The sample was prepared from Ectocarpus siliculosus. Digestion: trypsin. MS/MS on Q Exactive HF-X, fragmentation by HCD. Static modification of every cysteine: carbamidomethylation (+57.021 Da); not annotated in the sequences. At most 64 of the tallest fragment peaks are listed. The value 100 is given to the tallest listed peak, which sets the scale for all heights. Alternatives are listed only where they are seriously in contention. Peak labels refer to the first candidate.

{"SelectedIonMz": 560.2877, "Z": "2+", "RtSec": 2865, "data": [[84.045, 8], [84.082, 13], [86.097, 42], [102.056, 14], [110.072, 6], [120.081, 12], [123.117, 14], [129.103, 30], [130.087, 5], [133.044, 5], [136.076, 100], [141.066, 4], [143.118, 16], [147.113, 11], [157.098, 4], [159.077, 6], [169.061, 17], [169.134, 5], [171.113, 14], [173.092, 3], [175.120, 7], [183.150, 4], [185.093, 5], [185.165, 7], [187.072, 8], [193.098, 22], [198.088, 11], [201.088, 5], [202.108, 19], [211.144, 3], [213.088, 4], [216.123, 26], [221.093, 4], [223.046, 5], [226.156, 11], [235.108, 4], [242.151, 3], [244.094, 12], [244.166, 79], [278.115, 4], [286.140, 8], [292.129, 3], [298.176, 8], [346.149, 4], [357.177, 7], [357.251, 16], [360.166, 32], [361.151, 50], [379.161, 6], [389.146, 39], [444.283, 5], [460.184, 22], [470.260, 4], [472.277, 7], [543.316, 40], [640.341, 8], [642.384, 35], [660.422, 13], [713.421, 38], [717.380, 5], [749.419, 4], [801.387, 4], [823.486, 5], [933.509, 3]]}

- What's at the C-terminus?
  Lysine, i.e. K.

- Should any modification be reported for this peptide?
  No modification to report.

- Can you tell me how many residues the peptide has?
  Length: 11 residues.

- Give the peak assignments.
  147.113  y_1
244.166  y_2
357.251  y_3
472.277  y_4
543.316  y_5
642.384  y_6
713.421  y_7
933.509  y_9
187.072  b_2
244.094  b_3
129.103  y_1-18
130.087  y_1-17
226.156  y_2-18
169.061  b_2-18
389.146  b_4-18
460.184  b_5-18
102.056  a_1
159.077  a_2
143.118  AV-28 internal
171.113  AV internal
183.150  LP-28 internal
193.098  GY-28 internal
211.144  LP internal
221.093  GY internal
235.108  YA internal
242.151  AVA internal
278.115  GGY internal
286.140  VAD internal
292.129  GYA internal
357.177  AVAD internal
84.045  Imm-E-18
84.082  Imm-K-17
86.097  Imm-L/I
136.076  Imm-Y

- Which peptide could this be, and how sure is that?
  EGGYAVADLPK, 99%

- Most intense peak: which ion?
  m/z 136.076 is Imm-Y: the immonium ion of tyrosine.

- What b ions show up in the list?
  b2 and b3.